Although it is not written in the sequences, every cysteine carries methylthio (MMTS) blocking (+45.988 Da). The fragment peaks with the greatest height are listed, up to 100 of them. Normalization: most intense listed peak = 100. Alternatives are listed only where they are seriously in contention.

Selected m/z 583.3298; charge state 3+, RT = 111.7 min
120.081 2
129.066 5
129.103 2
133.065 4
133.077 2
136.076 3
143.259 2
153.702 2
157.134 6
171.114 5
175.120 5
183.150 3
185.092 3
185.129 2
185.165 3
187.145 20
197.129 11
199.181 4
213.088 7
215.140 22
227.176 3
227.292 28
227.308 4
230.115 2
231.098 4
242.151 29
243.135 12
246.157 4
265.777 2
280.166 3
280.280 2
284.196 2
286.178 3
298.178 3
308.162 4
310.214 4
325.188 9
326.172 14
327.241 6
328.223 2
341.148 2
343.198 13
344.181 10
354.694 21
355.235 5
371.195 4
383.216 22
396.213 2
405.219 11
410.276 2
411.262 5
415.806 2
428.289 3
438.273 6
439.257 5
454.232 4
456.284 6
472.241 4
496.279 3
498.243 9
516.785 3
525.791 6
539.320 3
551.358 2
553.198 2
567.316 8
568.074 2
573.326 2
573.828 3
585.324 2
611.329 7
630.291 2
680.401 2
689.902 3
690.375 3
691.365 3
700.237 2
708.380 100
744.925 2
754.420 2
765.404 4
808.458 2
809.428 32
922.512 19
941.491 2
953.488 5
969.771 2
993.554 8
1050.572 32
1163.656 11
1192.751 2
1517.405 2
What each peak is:
- 175.12: y1 +R
- 246.16: y2 +A
- 383.22: y3 +H
- 498.24: y4 +D
- 611.33: y5 +I
- 708.38: y6 +P
- 354.69: y6++
- 809.43: y7 +T
- 405.22: y7++
- 922.51: y8 +L
- 993.55: y9 +A
- 1050.57: y10 +G
- 525.79: y10++
- 1163.66: y11 +L
- 129.07: b2 +GA
- 242.15: b3 +L
- 371.20: b4 +E
- 472.24: b5 +T
- 585.32: b6 +L
- 690.38: y6-H2O
- 396.21: y7-H2O++
- 516.79: y10-H2O++
- 573.33: y11-H2O++
- 454.23: b5-H2O
- 567.32: b6-H2O
- 680.40: b7-H2O
- 808.46: b9-H2O
- 343.20: a4
- 157.13: internal-AL-CO
- 171.11: internal-LG
- 185.13: internal-AL
- 187.15: internal-TL-CO
- 197.13: internal-TL-H2O
- 199.18: internal-LL-CO
- 213.09: internal-ET-H2O
- 215.14: internal-TL
- 227.18: internal-LL
- 231.10: internal-ET
- 243.14: internal-LE
- 284.20: internal-LLG
- 286.18: internal-ALT
- 310.21: internal-TLL-H2O
- 326.17: internal-PID
- 328.22: internal-TLL
- 344.18: internal-LET
- 355.24: internal-LLGA
Leading candidate: GALETLLGALTPIDHAR
ID confidence: 99%
Chemical formula: C77H130N22O24 | Calculated mass: 1746.9628 Da | Explained intensity: 75% | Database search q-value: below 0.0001 | Neutral mass: 1746.968 Da | Stretches of unproven order: G1-A2

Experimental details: Species of origin: Arabidopsis thaliana. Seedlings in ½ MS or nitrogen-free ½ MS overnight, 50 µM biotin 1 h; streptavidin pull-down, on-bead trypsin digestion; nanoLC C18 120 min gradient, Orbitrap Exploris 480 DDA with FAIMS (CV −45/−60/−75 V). The digest was prepared with trypsin. Spectra were recorded on Orbitrap Exploris 480 using HCD fragmentation.